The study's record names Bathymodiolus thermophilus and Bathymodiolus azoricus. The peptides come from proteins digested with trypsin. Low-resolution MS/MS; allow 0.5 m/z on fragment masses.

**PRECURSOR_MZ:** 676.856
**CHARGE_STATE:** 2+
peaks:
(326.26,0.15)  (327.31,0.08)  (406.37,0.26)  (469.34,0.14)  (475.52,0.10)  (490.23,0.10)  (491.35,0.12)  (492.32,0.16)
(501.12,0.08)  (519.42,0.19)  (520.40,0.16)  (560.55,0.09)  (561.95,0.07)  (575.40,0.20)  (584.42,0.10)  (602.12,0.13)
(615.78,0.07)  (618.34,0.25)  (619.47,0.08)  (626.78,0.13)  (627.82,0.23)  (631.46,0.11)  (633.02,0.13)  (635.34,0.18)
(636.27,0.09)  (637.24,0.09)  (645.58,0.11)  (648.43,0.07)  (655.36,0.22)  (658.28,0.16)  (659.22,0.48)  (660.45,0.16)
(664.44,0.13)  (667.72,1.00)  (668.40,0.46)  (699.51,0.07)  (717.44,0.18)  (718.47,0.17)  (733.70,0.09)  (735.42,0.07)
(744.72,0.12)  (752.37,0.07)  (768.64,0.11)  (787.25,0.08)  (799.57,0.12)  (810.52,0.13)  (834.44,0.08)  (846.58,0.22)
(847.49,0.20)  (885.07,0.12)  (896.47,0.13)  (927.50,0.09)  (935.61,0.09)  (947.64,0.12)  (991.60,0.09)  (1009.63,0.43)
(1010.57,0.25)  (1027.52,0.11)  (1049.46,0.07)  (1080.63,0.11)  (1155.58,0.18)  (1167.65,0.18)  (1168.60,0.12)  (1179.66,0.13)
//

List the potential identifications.
ANSAYEVVITASK
Reliability: firm
Runners-up: nothing close

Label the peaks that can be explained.
406.37 (y4) | 519.42 (y5) | 846.58 (y8) | 1009.63 (y9) | 1080.63 (y10) | 1167.65 (y11) | 584.42 (y11++) | 735.42 (b7) | 834.44 (b8) | 947.64 (b9) | 699.51 (y7-H2O) | 991.60 (y9-H2O) | 326.26 (b4-H2O) | 490.23 (b5-NH3) | 618.34 (b6-H2O or y6) | 717.44 (y7 or b7-H2O) | 667.72 (precursor-H2O++) | 1010.57 (y9 isotope) | 1168.60 (y11 isotope)